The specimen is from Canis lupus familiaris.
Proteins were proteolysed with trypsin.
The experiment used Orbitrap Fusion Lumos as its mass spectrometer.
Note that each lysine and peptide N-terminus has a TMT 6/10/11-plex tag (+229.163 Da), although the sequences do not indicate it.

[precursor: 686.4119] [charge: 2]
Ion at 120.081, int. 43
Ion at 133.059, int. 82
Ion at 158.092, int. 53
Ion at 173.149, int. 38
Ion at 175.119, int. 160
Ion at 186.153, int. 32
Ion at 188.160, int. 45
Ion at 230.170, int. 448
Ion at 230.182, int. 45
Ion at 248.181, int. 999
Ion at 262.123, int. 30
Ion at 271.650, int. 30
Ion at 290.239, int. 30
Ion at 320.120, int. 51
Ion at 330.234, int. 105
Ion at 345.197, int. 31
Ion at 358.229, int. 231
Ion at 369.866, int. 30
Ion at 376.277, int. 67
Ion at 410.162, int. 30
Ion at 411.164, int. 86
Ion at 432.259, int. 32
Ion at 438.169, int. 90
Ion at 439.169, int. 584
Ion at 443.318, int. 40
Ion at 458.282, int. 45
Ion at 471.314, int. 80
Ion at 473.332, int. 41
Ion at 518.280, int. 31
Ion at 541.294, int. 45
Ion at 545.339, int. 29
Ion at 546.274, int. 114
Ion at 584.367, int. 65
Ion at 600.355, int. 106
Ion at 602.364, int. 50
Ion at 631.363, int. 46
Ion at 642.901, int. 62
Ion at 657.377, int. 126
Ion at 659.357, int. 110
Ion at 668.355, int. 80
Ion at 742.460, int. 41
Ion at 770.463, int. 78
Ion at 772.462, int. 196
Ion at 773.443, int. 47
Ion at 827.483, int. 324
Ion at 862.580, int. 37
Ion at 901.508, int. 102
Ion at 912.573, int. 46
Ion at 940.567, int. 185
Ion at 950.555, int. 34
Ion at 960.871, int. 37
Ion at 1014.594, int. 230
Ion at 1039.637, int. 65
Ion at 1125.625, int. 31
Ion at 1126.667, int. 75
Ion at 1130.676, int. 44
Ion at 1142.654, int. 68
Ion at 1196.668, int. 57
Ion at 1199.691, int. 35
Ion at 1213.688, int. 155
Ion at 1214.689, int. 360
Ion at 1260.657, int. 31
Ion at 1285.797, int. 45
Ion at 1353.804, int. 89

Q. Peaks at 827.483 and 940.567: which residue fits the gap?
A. The observed gap, 113.084, agrees with the residue mass of leucine or isoleucine (L/I), 113.084.

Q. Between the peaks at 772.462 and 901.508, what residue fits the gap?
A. Observed difference: 129.046. Matching residue: glutamate (E). Residue mass: 129.043.

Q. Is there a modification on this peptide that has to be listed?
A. Negative.

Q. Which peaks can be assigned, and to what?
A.
158.092	y1-NH3+
175.119	y1+
230.170	whole tag
330.234	a1+
358.229	b1+
432.259	y4+
443.318	a2+
471.314	b2+
545.339	y5+
600.355	b3+
602.364	y6+
657.377	b4+
770.463	b5+
772.462	y8+
827.483	b6+
901.508	y9+
912.573	a7+
940.567	b7+
1014.594	y10+
1039.637	b8+
1126.667	b9+

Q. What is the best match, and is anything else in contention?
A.
1. QLEGLGLVSAR | firm, 99%

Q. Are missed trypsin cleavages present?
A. The peptide contains none.

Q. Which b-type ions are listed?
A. b1, b2, b3, b4, b5, b6, b7, b8 and b9.